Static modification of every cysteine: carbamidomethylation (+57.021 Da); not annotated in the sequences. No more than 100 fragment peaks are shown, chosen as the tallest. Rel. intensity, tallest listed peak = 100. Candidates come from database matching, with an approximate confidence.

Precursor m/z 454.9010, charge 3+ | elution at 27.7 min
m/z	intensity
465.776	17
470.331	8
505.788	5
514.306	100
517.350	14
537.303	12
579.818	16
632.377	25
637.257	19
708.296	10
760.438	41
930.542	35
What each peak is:
y8++ 465.776
y9-NH3++ 505.788
y9++ 514.306
y4+ 517.350
y10++ 579.818
y5+ 632.377
y6+ 760.438
y8+ 930.542
Suggested sequence: GM(+15.99)MPGIQDTLKR (prob. 0.80); else GMM(+15.99)PGIQDTLKR (prob. 0.15)
Too few site-determining ions to place the modification firmly.

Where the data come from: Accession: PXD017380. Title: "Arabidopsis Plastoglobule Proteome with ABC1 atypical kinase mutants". Sample source (organism): Arabidopsis thaliana. Sample conditions: strain: Col-0; time: 2.5 weeks growth; medium: soil, 16 hour photoperiod. Digestion was done with trypsin. The experiment used Q Exactive as its mass spectrometer.